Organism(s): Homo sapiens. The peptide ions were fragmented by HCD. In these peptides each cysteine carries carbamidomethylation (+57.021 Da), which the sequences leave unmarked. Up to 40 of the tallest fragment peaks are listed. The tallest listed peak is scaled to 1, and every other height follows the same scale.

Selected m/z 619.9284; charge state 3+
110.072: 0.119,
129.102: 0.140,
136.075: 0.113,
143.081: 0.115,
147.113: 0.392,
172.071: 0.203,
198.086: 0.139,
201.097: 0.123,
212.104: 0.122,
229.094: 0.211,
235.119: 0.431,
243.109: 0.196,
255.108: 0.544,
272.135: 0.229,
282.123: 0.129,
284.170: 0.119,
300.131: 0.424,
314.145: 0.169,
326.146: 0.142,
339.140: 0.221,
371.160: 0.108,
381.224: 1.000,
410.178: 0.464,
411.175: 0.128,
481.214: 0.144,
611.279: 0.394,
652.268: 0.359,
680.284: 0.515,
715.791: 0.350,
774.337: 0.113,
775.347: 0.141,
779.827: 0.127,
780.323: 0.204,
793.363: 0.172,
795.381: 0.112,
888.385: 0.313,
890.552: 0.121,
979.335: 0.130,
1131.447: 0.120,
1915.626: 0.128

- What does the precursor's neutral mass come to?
  Taking the proton mass 1.00728 off the m/z and then multiplying by 3 gives 1856.763 Da.

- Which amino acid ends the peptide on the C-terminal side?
  K (lysine).

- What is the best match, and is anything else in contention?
  * GGGGAGAAGGGGGGENYDDPHK (0.99)

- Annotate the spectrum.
  147.113: y1
284.170: y2
381.224: y3
611.279: y5
774.337: y6
888.385: y7
680.284: y14^2
715.791: y15^2
779.827: y17^2
172.071: b3
229.094: b4
300.131: b5
129.102: y1-H2O
282.123: b5-H2O
339.140: b6-H2O
410.178: b7-H2O
481.214: b8-H2O
652.268: b11-H2O
201.097: a4
272.135: a5
143.081: int(AA)
235.119: int(PH)
243.109: int(GGGA)
110.072: imm. H
136.075: imm. Y
780.323: y17^2+i

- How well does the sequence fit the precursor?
  With a calculated m/z of 619.9297, the error comes to -2.2 ppm.

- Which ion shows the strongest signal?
  The ion observed at m/z 381.224 is y3. It represents the last 3 residues (PHK), charge 1+.

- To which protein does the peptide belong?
  Heterogeneous nuclear ribonucleoprotein L (HNRNPL, P14866), residues 76 to 97.

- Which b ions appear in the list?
  b3, b4 and b5.